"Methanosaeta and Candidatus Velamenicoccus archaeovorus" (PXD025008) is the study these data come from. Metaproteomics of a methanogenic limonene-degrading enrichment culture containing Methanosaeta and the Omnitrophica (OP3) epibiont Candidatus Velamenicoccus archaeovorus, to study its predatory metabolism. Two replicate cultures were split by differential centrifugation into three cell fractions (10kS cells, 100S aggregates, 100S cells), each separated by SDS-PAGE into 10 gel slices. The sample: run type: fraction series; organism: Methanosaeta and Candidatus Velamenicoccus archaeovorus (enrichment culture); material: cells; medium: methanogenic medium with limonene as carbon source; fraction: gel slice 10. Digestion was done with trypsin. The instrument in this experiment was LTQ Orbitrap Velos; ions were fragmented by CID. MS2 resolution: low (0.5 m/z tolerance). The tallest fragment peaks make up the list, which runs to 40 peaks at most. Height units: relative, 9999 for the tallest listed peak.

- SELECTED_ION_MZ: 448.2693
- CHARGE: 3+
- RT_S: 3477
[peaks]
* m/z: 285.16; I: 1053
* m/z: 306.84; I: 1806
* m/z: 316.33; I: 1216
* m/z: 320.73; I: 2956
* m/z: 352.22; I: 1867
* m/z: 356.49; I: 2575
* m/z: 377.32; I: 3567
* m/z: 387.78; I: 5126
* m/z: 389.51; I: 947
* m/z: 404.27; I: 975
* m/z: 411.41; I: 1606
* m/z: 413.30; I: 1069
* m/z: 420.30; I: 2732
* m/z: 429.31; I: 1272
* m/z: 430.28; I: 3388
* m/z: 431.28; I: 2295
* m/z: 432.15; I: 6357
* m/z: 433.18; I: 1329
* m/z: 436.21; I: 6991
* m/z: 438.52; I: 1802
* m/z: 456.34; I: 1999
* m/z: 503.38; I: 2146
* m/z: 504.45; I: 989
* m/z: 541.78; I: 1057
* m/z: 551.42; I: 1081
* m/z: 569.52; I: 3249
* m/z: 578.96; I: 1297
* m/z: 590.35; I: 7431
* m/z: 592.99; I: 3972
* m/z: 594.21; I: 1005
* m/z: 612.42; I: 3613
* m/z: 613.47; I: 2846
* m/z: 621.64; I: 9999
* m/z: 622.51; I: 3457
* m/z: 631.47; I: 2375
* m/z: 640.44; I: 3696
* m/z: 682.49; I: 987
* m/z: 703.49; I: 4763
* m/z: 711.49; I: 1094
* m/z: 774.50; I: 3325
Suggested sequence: VSVGIIALNDTLK
Reliability: 99%
PTMs: none
Calculated mass: 1341.7868 Da
Mass error: -0.5 ppm
Matched intensity: 37%
Backbone bonds with an ion: 5 of 12
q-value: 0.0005
Order not fixed by the main ion series: V1-S2, V3-I5, N9-K13
Fragment matches:
y5: 590.35
y6: 703.49
y6²⁺: 352.22
y7: 774.50
y7²⁺: 387.78
y11²⁺: 578.96
b5: 456.34
b6: 569.52
b6²⁺: 285.16
b7: 640.44
b7²⁺: 320.73
b8²⁺: 377.32
b6-H2O: 551.42